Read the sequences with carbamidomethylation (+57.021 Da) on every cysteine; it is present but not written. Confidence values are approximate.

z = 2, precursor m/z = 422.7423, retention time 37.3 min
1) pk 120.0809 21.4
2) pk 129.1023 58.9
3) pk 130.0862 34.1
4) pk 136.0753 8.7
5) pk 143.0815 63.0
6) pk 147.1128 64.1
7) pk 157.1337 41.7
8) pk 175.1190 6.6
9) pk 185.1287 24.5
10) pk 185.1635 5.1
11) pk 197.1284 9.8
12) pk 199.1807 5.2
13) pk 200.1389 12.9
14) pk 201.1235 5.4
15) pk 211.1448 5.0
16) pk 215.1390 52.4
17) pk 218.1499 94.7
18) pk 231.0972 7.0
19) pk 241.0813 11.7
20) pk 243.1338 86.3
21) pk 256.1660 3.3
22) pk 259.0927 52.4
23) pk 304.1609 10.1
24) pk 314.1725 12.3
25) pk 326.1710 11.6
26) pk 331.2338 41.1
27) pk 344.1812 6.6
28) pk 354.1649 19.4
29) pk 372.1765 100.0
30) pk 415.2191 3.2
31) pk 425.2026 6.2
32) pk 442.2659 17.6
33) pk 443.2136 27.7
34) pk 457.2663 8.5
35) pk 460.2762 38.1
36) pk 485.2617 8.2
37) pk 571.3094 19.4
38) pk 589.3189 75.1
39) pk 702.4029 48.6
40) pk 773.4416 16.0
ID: AALEEIAK - firm, 99%
Modified residues: none
Chemical formula: C37H65N9O13
Error: -0.2 ppm
Explained intensity: 91%
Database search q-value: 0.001
Protein: Large ribosomal subunit protein uL11 (rplK, P62443)
Species: Treponema denticola
Neutral mass: 843.470 Da
Order not fixed by the main ion series: none
Peak assignments:
y1-H2O+	129.1023
y1-NH3+	130.0862
b2+	143.0815
y1+	147.1128
AL-CO internal	157.1337
AL internal	185.1287
y2-H2O+	200.1389
y2-NH3+	201.1235
LE-CO internal	215.1390
y2+	218.1499
EE-CO internal	231.0972
EE-H2O internal	241.0813
LE internal	243.1338
b3+	256.1660
EE internal	259.0927
ALE internal	314.1725
y3+	331.2338
LEE-H2O internal	354.1649
LEE internal	372.1765
y4-H2O+	442.2659
ALEE internal	443.2136
y4+	460.2762
LEEI internal	485.2617
y5-H2O+	571.3094
y5+	589.3189
y6+	702.4029
y7+	773.4416

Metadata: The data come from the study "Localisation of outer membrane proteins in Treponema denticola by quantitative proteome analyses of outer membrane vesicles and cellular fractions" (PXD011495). Material from Treponema denticola ATCC 35405 was analysed. Label-free proteomics of Treponema denticola outer membrane vesicles and cellular fractions to localise outer membrane proteins and lipoproteins. Whole cell samples are compared with other fractions across replicates. Recorded for this sample: strain: ATCC 35405. Cleaved with trypsin. Spectra were acquired on Q Exactive.